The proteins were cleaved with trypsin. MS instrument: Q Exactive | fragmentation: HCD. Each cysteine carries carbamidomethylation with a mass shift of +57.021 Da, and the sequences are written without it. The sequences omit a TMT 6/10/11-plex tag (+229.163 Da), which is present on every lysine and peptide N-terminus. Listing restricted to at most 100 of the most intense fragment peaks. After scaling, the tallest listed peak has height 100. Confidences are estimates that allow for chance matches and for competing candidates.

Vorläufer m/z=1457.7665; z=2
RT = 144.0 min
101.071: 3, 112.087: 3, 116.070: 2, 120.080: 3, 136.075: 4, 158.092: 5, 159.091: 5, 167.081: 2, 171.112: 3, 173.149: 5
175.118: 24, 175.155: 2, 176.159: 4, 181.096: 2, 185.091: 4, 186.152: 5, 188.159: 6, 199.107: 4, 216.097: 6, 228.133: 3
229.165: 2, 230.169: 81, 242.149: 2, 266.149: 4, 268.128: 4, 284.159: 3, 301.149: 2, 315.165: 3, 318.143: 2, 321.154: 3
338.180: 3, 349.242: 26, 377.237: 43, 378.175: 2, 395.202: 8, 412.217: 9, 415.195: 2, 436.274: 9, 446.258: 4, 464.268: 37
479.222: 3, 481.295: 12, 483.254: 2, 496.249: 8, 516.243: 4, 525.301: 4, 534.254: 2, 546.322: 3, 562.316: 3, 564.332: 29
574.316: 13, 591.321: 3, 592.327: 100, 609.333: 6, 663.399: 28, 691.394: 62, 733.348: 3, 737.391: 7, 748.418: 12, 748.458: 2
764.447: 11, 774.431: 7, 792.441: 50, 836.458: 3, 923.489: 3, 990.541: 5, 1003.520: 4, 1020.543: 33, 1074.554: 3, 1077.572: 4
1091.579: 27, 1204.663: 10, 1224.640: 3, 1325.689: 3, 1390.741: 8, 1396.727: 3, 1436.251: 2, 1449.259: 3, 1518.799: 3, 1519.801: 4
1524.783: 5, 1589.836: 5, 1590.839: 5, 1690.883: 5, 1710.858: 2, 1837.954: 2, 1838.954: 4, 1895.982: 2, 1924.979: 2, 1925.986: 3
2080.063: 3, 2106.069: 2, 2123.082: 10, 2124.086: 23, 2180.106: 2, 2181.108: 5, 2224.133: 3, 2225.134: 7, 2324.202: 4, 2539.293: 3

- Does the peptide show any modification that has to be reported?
  None.

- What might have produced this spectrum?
  FSQVTPTSFTAQWIAPSVQLTGYR
Est. probability: 99%

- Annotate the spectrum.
  175.118: y1, 338.180: y2, 395.202: y3, 496.249: y4, 609.333: y5, 737.391: y6, 836.458: y7, 923.489: y8, 1020.543: y9, 1091.579: y10, 1204.663: y11, 1390.741: y12, 1518.799: y13, 1589.836: y14, 1690.883: y15, 1837.954: y16, 1924.979: y17, 2123.082: y19, 2224.133: y20, 377.237: b1, 464.268: b2, 592.327: b3, 691.394: b4, 792.441: b5, 990.541: b7, 1077.572: b8, 1224.640: b9, 1325.689: b10, 1396.727: b11, 1524.783: b12, 1710.858: b13, 158.092: y1-17, 321.154: y2-17, 378.175: y3-17, 479.222: y4-17, 591.321: y5-18, 1003.520: y9-17, 1074.554: y10-17, 2106.069: y19-17, 446.258: b2-18, 574.316: b3-18, 774.431: b5-18, 349.242: a1, 436.274: a2, 564.332: a3, 663.399: a4, 764.447: a5, 1449.259: parent-17^2, 167.081: int(PS-18), 171.112: int(TP-28), 181.096: int(TP-18), 185.091: int(PS), 199.107: int(TP), 216.097: int(SQ), 228.133: int(QV), 242.149: int(QL), 266.149: int(PSV-18), 284.159: int(PSV), 301.149: int(TAQ), 315.165: int(SQV), 412.217: int(PSVQ), 525.301: int(PSVQL), 534.254: int(PTSFT), 101.071: Imm-Q, 112.087: Imm-R-17, 120.080: Imm-F, 136.075: Imm-Y, 159.091: Imm-W, 230.169: intact tag, 1519.801: y13 isotope, 1590.839: y14 isotope, 1838.954: y16 isotope, 1925.986: y17 isotope, 2124.086: y19 isotope, 2225.134: y20 isotope

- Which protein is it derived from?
  Fibronectin (Fn1, P11276), residues 1820 to 1843 (other genes whose proteins hold it: 2).

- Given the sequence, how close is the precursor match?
  theoretical_mz=1457.7687; error=-1.5 ppm.

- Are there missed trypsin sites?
  None were missed.